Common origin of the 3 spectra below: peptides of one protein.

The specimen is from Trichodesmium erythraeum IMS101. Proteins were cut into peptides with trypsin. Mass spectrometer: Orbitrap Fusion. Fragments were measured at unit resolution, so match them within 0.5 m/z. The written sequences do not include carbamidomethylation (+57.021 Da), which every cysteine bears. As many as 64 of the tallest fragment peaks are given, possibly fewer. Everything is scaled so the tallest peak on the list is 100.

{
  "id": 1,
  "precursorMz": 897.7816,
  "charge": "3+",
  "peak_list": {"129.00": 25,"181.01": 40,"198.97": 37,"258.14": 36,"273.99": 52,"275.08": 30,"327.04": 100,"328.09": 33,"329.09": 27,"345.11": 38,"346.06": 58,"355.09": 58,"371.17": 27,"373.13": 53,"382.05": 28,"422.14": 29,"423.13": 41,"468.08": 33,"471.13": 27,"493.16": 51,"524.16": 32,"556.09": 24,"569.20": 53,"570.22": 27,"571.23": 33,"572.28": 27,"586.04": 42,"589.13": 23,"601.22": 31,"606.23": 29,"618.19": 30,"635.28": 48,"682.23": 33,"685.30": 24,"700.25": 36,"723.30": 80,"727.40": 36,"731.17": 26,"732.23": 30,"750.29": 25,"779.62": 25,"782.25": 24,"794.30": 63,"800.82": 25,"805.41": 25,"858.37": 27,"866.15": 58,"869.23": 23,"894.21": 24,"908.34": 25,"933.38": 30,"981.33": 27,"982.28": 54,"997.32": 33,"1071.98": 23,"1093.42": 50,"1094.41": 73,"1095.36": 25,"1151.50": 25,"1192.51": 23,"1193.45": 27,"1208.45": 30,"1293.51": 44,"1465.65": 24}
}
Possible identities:
  ESGVIDVFPM(ox)HAVTVGEIATEFAQK, 99%
Fragment annotation: y1-H2O = 129.00; b2-H2O = 198.97; b3 = 273.99; y2 = 275.08; y3 = 346.06; b4-H2O = 355.09; b4 = 373.13; y4 = 493.16; b6 = 601.22; b7-H2O = 682.23; b7 = 700.25; y6 = 723.30; y14(2+) = 732.23; b14(2+) = 750.29; y7 = 794.30; y15(2+) = 800.82; y10 = 1093.42; y21-NH3(2+) or y21-H2O(2+) = 1151.50; y11 = 1192.51; y12 = 1293.51

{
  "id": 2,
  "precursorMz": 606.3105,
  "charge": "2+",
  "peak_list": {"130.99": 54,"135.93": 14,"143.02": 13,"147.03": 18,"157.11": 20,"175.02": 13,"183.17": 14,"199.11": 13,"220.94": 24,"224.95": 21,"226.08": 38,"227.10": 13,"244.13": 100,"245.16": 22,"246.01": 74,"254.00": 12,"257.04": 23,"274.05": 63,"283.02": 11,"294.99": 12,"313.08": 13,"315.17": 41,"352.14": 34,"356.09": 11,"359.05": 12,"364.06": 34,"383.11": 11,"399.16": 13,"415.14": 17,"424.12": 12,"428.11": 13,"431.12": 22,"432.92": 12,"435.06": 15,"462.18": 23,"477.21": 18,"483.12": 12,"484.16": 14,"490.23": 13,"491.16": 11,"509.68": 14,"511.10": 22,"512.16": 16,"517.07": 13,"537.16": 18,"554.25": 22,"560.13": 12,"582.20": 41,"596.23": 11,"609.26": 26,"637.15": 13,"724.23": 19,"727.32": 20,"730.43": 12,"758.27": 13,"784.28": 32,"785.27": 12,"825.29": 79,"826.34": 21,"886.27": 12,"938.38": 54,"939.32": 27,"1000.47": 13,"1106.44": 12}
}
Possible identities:
  LCITDFFAPK, 99%
Fragment annotation: y1 = 147.03; y2-H2O = 226.08; y2 = 244.13; a2 = 246.01; b2 = 274.05; y3 = 315.17; a3 = 359.05; y4 = 462.18; y5 = 609.26; y6 = 724.23; y7 = 825.29; y7 13C = 826.34; y8 = 938.38; y8 13C = 939.32

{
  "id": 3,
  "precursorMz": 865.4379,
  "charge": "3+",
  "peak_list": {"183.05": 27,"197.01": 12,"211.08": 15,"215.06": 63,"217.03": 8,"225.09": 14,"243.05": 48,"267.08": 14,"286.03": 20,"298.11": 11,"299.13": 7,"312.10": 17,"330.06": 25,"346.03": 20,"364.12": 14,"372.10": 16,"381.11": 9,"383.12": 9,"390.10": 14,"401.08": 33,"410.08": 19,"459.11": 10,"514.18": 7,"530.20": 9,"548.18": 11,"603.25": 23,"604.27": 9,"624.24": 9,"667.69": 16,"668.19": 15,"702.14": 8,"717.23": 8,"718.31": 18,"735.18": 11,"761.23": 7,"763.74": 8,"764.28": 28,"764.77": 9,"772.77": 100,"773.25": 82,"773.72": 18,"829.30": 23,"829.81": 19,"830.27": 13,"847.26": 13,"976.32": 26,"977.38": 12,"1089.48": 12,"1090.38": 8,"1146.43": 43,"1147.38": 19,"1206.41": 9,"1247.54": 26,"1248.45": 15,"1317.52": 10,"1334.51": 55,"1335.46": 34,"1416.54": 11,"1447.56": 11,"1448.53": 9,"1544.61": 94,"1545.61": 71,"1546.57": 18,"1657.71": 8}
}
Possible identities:
  ELFFDTLALPISTGIEEDRENGK, 99%
Fragment annotation: a2 = 215.06; b2-H2O = 225.09; b2 = 243.05; b3-H2O = 372.10; b3 = 390.10; y5 = 603.25; y5 13C = 604.27; y11(2+) or a5 = 624.24; y12(2+) = 667.69; y6 = 718.31; b6-H2O = 735.18; y14-H2O(2+) = 763.74; y14(2+) = 772.77; y15(2+) = 829.81; y7 = 847.26; y8 = 976.32; y8 13C = 977.38; y9 = 1089.48; y9 13C = 1090.38; y10 = 1146.43; y10 13C = 1147.38; y11 = 1247.54; y11 13C = 1248.45; y12-NH3 = 1317.52; y12 = 1334.51; y12 13C = 1335.46; y13 = 1447.56; y13 13C = 1448.53; y14 = 1544.61; y14 13C = 1545.61; y15 = 1657.71

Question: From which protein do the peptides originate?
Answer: Methionine synthase (Tery_1073, Q116Y2).

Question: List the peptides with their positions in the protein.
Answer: ELFFDTLALPISTGIEEDRENGK (499-521), LCITDFFAPK (1048-1057), ESGVIDVFPMHAVTVGEIATEFAQK (1058-1082).

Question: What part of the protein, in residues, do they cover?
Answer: Coverage by residue: 58 of 1197 (5%).